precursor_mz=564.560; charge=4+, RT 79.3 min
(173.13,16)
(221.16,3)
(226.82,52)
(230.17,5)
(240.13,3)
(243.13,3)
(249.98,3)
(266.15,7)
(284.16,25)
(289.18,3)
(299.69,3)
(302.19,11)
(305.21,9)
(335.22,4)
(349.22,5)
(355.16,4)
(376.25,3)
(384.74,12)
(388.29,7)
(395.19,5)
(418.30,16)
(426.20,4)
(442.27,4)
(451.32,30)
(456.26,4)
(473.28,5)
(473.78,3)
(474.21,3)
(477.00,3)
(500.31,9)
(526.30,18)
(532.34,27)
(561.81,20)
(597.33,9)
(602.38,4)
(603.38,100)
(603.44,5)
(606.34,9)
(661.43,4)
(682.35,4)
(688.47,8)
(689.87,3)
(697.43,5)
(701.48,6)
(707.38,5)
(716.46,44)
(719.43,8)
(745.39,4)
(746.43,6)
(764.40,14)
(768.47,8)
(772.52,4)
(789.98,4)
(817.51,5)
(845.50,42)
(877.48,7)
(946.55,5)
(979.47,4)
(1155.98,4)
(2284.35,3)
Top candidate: [TMTpro]-HVGVAPADAANALGSFINAR
Match probability: 0.99
Elemental formula: C93[13C]7H160N28[15N]2O29; Theoretical neutral mass: 2254.2143 Da; Bond coverage: 11 of 19; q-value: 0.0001
Marked peaks:
ion	m/z
b(3)++	299.69
tag ion	305.21
b(4)++	349.22
b(5)++	384.74
b(1)+	442.27
y(4)-NH3+	456.26
y(4)+	473.28
b(8)++	526.30
b(9)++	561.81
b(10)++	597.33
b(12)++	689.87
b(4)+	697.43
y(6)+	707.38
y(7)+	764.40
b(5)+	768.47
y(8)+	877.48

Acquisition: Proteins were digested with trypsin. Tandem mass spectra were obtained on Orbitrap Fusion Lumos.